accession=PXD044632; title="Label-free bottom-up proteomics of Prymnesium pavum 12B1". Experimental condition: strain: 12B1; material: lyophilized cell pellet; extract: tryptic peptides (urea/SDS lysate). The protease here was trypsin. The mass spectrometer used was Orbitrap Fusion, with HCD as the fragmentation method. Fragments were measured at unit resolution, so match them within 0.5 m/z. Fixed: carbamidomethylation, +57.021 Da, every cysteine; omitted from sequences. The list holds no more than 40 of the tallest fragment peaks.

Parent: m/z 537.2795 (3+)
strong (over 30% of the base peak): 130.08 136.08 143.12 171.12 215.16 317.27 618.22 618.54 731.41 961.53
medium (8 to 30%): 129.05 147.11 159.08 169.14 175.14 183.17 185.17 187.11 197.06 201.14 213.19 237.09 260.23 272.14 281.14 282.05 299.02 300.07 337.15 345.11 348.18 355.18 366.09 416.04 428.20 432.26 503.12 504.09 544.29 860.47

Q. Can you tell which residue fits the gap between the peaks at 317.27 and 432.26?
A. With a residue mass of 115.03, aspartate (D) matches the gap of 114.99.

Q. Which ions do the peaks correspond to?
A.
y1 +K	147.11
y2 +L	260.23
y3 +G	317.27
y3 2+	159.08
y4 +D	432.26
y6 +DA	618.22
y7 +L	731.41
y7 2+	366.09
y8 +E	860.47
y9 +T	961.53
b2 +AV	171.12
b3 +T	272.14
b4 2+ +T	187.11
y1-H2O	129.05
y1-NH3	130.08
b4-H2O	355.18
a2	143.12
imm. Y	136.08

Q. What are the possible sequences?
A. AVTTYLTELDADGLK [0.99]

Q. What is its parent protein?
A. glycine--tRNA ligase (AB1Y20_018884, A0AB34JPR1), residues 411 to 425.

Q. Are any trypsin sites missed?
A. There are none.